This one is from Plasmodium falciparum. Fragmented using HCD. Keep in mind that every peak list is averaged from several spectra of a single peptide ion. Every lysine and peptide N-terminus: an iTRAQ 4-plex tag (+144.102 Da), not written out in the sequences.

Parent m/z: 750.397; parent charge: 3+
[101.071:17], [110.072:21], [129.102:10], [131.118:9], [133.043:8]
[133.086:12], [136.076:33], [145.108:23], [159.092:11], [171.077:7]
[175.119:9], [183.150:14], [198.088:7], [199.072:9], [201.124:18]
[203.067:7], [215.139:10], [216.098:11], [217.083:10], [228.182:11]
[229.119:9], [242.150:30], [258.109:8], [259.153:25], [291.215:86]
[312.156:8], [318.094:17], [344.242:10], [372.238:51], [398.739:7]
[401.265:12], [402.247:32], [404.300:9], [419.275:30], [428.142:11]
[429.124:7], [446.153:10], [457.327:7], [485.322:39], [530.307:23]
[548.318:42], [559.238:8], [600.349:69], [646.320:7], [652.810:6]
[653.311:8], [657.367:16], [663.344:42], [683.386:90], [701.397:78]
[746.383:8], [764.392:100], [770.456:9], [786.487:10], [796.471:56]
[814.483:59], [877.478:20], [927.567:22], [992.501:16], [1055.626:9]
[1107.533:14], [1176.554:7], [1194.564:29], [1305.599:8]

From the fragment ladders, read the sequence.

For the precursor at m/z 750.397 in charge state 3+, the neutral mass is 2248.169 Da.

The y-ion series, read from the C-terminus, with a start of 19.018 (water plus a proton):
y1 291.215: +272.197 = K(+144.10)
y2 419.275: +128.060 = Q
y3 548.318: +129.043 = E
y4 663.344: +115.026 = D
y5 764.392: +101.048 = T
y6 877.478: +113.086 = L/I
y7 992.501: +115.023 = D
y8 1107.533: +115.032 = D
y9 1194.564: +87.031 = S
Spacing between the final y ion and MH+: 1054.61 = a gap, left open

The b series is read from the N-terminus and starts from a proton (1.007):
b1 259.153: +258.146 = N with the terminal +144.10
b2 372.238: +113.085 = L/I
b3 485.322: +113.084 = L/I
b4 600.349: +115.027 = D
b5 701.397: +101.048 = T
b6 814.483: +113.086 = L/I
b7 927.567: +113.084 = L/I
b8 1055.626: +128.059 = Q

Matched peptide: NIIDTILQSDDITDEQK. Calculated mass: 2248.168 Da. The mass differences alone cannot distinguish L from I.

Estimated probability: 99%
Assignments: y1 = 291.215 | y2 = 419.275 | y3 = 548.318 | y4 = 663.344 | y5 = 764.392 | y6 = 877.478 | y7 = 992.501 | y8 = 1107.533 | y9 = 1194.564 | b1 = 259.153 | b2 = 372.238 | b3 = 485.322 | b4 = 600.349 | b5 = 701.397 | b6 = 814.483 | b7 = 927.567 | b8 = 1055.626 | y2-H2O = 401.265 | y2-NH3 = 402.247 | y3-H2O = 530.307 | y4-NH3 = 646.320 | y5-H2O = 746.383 | y9-H2O = 1176.554 | y10-NH3 = 1305.599 | y10-H2O²⁺ = 652.810 | b5-H2O = 683.386 | b6-H2O = 796.471 | a2 = 344.242 | a3 = 457.327 | a6 = 786.487 | int(QS-H2O) = 198.088 | int(DT-H2O) = 199.072 | int(ID-CO) = 201.124 | int(SD) = 203.067 | int(TI) = 215.139 | int(QS) = 216.098 | int(DT) = 217.083 | int(ID) = 229.119 | int(LQ) = 242.150 | int(EQ) = 258.109 | int(SDD) = 318.094 | int(QSDD) = 446.153 | immonium Q = 101.071 | tag ion = 145.108 | y10-H2O²⁺ isotope = 653.311